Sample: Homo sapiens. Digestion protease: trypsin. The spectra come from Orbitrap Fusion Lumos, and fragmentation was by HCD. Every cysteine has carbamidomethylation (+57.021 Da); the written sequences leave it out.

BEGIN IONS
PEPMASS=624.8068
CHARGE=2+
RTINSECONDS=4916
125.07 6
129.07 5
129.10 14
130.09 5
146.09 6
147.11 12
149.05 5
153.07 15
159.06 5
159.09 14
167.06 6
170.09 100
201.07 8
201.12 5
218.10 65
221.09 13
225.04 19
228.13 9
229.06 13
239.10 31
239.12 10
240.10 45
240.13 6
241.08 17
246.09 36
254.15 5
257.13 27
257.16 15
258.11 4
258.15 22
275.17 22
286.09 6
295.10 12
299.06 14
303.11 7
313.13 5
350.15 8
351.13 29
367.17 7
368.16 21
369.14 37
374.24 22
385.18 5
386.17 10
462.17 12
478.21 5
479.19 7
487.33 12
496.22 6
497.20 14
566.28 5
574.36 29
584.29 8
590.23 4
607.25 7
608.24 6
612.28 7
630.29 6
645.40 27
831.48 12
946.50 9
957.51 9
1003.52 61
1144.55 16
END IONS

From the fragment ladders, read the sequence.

Given a precursor m/z of 624.8068 and a charge of 2+, the neutral mass equals 1247.599 Da.

y ladder, starting at 19.018 for water plus a proton, read from the C-terminus:
y1 147.11: +128.09 = K
y2 275.17: +128.06 = Q
y3 374.24: +99.07 = V
y4 487.33: +113.09 = L/I
y5 574.36: +87.03 = S
y6 645.40: +71.04 = A
y7 831.48: +186.08 = W
y8 946.50: +115.02 = maybe D
y9 1003.52: +57.02 = G
What is left from the last y ion to MH+: 245.09 = a gap that may be M + N (this step gives no order)

b ladder (N-terminus first), start = proton (1.007):
b2 246.09: +245.08 = a gap that may be M + N (this step gives no order)
b3 303.11: +57.02 = G

That gives [gap 245.08]G[gap 115.02]WASLVQK; these steps do not settle the rest. Any L could be I.

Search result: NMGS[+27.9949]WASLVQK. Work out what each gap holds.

- NM: calculated 245.083, observed 245.08
- S[+27.9949]: calculated 115.027, observed 115.02
Total: 1247.597 Da calculated, 1247.599 Da from the precursor.

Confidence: 0.90
Fragment ions:
y1-H2O: 129.10
y1-NH3: 130.09
y1: 147.11
W immonium: 159.09
a2: 218.10
b2-NH3: 229.06
b2: 246.09
y2-H2O: 257.16
y2-NH3: 258.15
y2: 275.17
b3-NH3: 286.09
b3: 303.11
y3: 374.24
y4: 487.33
y5: 574.36
y6: 645.40
y7: 831.48
y8: 946.50
y9: 1003.52